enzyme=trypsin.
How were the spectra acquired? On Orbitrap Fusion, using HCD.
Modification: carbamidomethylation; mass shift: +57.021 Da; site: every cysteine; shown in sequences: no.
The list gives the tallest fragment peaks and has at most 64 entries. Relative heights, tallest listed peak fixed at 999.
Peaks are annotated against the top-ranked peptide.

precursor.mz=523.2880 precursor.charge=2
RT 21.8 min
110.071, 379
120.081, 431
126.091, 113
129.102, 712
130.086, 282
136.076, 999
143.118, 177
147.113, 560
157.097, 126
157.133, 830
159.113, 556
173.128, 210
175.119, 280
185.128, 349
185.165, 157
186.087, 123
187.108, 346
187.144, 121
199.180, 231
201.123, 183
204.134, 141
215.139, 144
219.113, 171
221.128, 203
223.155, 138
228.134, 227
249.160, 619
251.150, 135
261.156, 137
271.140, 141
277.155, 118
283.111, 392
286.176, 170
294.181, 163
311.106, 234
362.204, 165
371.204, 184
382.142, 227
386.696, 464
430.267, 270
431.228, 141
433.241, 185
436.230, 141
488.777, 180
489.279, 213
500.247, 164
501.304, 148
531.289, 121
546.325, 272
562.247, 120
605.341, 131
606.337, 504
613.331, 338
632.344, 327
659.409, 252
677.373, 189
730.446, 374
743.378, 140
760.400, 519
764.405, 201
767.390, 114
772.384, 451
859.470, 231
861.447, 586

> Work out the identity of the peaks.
{"a2+": 157.133, "y1-H2O+": 129.102, "y7+": 861.447, "y1+": 147.113, "y6+": 760.400, "immonium F": 120.081, "immonium H": 110.071, "b2+": 185.128, "y5+": 613.331, "y1-NH3+": 130.086, "b5+": 546.325, "b4+": 433.241, "y3+": 371.204, "b3+": 286.176, "y4+": 500.247, "y7++": 431.228, "y6-NH3+": 743.378}

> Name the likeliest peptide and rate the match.
ALTFLEHSK [confident]

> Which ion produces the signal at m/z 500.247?
At m/z 500.247: y4+, corresponding to the last 4 residues (EHSK), charge 1+.

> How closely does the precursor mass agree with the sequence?
Computed m/z 523.2875, giving +1.0 ppm error.

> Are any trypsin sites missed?
None.